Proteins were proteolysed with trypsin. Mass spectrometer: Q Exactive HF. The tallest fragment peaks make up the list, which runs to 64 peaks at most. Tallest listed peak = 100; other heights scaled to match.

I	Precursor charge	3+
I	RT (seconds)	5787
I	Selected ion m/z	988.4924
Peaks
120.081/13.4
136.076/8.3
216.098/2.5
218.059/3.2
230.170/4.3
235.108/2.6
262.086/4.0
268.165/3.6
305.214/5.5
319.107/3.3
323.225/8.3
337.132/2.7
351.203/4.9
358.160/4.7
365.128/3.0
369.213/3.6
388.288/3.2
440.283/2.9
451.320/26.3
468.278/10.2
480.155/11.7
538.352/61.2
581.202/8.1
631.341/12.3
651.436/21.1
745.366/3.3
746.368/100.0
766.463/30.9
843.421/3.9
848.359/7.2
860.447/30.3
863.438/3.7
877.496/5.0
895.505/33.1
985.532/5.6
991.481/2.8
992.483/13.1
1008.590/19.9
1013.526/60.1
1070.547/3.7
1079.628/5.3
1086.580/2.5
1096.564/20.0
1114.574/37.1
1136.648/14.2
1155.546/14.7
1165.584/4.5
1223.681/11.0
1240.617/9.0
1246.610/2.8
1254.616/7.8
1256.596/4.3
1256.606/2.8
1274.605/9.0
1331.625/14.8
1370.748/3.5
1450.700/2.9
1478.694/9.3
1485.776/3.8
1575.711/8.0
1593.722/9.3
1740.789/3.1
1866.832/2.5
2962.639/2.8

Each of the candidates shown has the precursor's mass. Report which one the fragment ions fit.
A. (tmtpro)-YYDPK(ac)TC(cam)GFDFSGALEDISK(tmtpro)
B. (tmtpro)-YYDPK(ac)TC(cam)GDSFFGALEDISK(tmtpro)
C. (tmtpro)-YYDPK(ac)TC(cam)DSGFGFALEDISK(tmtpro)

A, namely (tmtpro)-YYDPK(ac)TC(cam)GFDFSGALEDISK(tmtpro). b and y ions with a match: 22 for A, 16 for B and 14 for C.

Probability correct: 0.90
Identified fragments: 451.320: y1 | 538.352: y2 | 651.436: y3 | 766.463: y4 | 895.505: y5 | 1008.590: y6 | 1079.628: y7 | 1136.648: y8 | 1223.681: y9 | 1370.748: y10 | 1485.776: y11 | 468.278: b1 | 631.341: b2 | 746.368: b3 | 843.421: b4 | 1013.526: b5 | 1114.574: b6 | 1274.605: b7 | 1331.625: b8 | 1478.694: b9 | 1593.722: b10 | 1740.789: b11 | 877.496: y5-H2O | 1096.564: b6-H2O | 1256.596: b7-H2O | 1575.711: b10-H2O | 1866.832: b13-H2O | 440.283: a1 | 985.532: a5 | 1086.580: a6 | 1246.610: a7 | 1450.700: a9 | 216.098: SGA internal | 218.059: C(cam)G internal | 235.108: FS internal | 262.086: TC(cam) internal | 268.165: PK(ac) internal | 319.107: TC(cam)G internal | 351.203: PK(ac)T-H2O internal | 358.160: LED internal | 365.128: C(cam)GF internal | 369.213: PK(ac)T internal | 480.155: C(cam)GFD internal | 120.081: imm F | 136.076: imm Y | 305.214: cleaved tag